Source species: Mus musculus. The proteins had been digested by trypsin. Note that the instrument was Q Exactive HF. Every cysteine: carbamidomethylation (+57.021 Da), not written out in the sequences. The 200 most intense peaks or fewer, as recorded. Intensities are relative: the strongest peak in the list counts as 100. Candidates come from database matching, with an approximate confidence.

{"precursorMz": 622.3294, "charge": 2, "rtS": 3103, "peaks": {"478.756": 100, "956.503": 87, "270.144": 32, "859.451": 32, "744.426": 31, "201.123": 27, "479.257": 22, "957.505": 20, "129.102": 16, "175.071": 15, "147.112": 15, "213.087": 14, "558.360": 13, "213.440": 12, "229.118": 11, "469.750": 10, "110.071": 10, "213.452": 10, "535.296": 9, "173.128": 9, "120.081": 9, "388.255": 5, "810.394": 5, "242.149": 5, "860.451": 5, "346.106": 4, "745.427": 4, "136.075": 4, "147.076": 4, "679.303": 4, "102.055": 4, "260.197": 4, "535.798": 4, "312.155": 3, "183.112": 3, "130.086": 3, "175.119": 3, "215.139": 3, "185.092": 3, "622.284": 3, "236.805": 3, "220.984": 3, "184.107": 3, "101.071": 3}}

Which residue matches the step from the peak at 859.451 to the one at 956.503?
The gap equals 97.052 and corresponds to proline (P), which has a residue mass of 97.053.

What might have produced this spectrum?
{"SSLPN(deam)GEGLQLK": 0.99}

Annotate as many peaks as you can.
  101.071 imm(Q)
  102.055 imm(E)
  129.102 y1-H2O
  130.086 y1-NH3
  147.076 a2
  147.112 y1
  173.128 internal SL-CO
  175.071 b2
  183.112 internal SL-H2O
  185.092 internal PN(deam)-CO
  201.123 internal SL
  213.087 internal PN(deam)
  242.149 internal LQ
  260.197 y2
  270.144 b3-H2O
  388.255 y3
  469.750 y9-H2O++
  478.756 y9++
  479.257 y9++ 13C
  535.296 y10++
  535.798 y10++ 13C
  558.360 y5
  744.426 y7
  745.427 y7 13C
  859.451 y8
  860.451 y8 13C
  956.503 y9
  957.505 y9 13C

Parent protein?
Protein phosphatase 1H (Ppm1h, Q3UYC0), residues 122 to 133.

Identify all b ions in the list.
b2.

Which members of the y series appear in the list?
y1, y2, y3, y5, y7, y8, y9 and y10.

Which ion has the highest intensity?
The ion at m/z 478.756 is y9++, corresponding to the last 9 residues (PNGEGLQLK), charge 2+.